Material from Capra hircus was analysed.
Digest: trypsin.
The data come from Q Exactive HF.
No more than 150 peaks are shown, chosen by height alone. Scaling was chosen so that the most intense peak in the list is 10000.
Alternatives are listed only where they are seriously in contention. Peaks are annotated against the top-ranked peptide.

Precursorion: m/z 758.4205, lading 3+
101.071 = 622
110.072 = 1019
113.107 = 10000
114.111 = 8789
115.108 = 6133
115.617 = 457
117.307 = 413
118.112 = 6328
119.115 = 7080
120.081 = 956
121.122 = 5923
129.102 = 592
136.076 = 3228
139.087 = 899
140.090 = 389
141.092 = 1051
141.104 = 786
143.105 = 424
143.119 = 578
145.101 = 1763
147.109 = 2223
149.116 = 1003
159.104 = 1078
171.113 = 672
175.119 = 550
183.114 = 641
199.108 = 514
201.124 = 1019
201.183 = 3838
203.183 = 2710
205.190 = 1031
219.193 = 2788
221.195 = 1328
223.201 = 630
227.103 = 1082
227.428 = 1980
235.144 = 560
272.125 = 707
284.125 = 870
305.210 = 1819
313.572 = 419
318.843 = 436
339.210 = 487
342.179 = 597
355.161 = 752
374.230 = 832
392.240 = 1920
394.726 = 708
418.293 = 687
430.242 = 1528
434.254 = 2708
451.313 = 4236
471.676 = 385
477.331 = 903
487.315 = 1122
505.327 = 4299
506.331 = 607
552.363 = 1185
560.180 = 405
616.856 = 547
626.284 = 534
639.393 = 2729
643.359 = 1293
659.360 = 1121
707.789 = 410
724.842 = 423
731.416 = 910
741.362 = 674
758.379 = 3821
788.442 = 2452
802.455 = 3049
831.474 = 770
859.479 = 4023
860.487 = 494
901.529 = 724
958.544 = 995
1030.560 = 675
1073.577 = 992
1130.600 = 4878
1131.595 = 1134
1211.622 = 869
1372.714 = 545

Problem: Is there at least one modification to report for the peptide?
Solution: Yes, record an iTRAQ 8-plex tag on the N-terminus and an iTRAQ 8-plex tag on K16.

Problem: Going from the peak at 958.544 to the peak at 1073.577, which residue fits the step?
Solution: Peak-to-peak difference 115.033; matches aspartate (D), residue mass 115.027.

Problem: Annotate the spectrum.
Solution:
m/z 113.107: reporter ion
m/z 114.111: reporter ion
m/z 119.115: reporter ion
m/z 118.112: reporter ion
m/z 115.108: reporter ion
m/z 121.122: reporter ion
m/z 1130.600: b9
m/z 505.327: b2
m/z 451.313: y1
m/z 859.479: b6
m/z 136.076: imm(Y)
m/z 802.455: y4
m/z 639.393: y3
m/z 788.442: b5
m/z 392.240: b1
m/z 305.210: whole tag
m/z 552.363: y2
m/z 1131.595: b9 isotope
m/z 487.315: b2-H2O
m/z 227.103: internal PE
m/z 958.544: b7
m/z 1073.577: b8
m/z 731.416: b4
m/z 477.331: a2
m/z 355.161: internal PEGA
m/z 901.529: y5
m/z 272.125: internal VDG
m/z 1030.560: y6
m/z 171.113: internal AV
m/z 506.331: b2 isotope
m/z 1372.714: b11
m/z 199.108: internal PE-CO
m/z 860.487: b6 isotope

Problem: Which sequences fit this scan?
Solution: [+304.2054]-SLPEGAVDGIEVYSTK[+304.2054] (99%)

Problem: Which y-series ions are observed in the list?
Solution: y1, y2, y3, y4, y5 and y6.